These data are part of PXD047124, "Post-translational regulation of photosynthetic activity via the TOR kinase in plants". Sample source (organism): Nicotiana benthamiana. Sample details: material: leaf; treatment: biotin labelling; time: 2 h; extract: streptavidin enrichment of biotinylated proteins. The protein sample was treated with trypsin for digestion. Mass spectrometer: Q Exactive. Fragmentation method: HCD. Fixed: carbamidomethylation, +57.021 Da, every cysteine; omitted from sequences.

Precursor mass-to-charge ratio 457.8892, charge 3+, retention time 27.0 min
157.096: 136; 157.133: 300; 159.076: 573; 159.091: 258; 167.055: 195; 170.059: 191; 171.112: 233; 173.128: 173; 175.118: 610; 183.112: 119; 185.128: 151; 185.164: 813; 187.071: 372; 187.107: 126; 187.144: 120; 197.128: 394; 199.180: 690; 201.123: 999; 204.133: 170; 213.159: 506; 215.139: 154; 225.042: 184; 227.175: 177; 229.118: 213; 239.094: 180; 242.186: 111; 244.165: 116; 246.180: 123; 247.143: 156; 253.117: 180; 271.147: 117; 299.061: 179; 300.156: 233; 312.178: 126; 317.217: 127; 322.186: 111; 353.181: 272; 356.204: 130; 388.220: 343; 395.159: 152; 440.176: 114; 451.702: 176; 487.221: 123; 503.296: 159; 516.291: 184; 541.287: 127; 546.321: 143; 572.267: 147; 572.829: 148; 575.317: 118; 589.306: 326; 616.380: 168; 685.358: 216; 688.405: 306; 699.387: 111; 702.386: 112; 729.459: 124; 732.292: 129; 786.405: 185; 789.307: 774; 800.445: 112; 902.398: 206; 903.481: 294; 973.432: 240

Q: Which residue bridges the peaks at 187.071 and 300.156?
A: That is a gap of 113.085, so it matches leucine or isoleucine (L/I) (residue mass 113.084).

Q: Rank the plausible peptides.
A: DALVALGCMEHR [confident]

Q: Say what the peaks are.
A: 159.08 -> a(2) | 175.12 -> y(1) | 187.07 -> b(2) | 300.16 -> b(3) | 312.18 -> y(2) | 395.16 -> y(6) 2+ | 451.70 -> y(7) 2+ | 487.22 -> y(8) 2+ | 572.27 -> y(4) | 732.29 -> y(5) | 789.31 -> y(6) | 902.40 -> y(7) | 973.43 -> y(8)

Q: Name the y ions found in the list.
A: y1, y2, y4, y5, y6, y7 and y8.

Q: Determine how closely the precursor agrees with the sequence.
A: Taking 457.8884 as the calculated m/z, the error equals +1.7 ppm.

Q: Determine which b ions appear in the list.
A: b2 and b3.